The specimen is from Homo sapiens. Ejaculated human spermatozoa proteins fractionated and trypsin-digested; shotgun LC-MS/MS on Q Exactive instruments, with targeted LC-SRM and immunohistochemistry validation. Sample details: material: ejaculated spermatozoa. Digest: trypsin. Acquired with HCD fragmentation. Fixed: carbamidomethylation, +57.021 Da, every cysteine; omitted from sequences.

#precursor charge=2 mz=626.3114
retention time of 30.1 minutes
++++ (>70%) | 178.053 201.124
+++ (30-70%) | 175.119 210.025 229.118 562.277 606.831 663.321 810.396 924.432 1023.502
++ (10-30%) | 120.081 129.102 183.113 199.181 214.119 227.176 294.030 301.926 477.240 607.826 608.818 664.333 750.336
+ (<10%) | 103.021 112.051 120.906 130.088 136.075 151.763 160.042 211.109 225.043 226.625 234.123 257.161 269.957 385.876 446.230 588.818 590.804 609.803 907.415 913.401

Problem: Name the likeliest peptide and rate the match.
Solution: EVVNFTCQVR 99%

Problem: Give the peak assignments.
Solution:
ion	m/z
a2	201.124
y7	924.432
y5	663.321
y1	175.119
b2	229.118
y6	810.396
y4	562.277
y8	1023.502
int. VN	214.119
imm F	120.081
y7-NH3	907.415
b2-H2O	211.109
y2-NH3	257.161

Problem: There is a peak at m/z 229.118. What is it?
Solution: m/z 229.118 is b2: the first 2 residues (EV), charge 1+.

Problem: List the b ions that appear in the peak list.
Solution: b2.

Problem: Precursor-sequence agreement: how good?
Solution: Calculated m/z: 626.3112; error: +0.4 ppm.

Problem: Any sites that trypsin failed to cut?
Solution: No site was missed.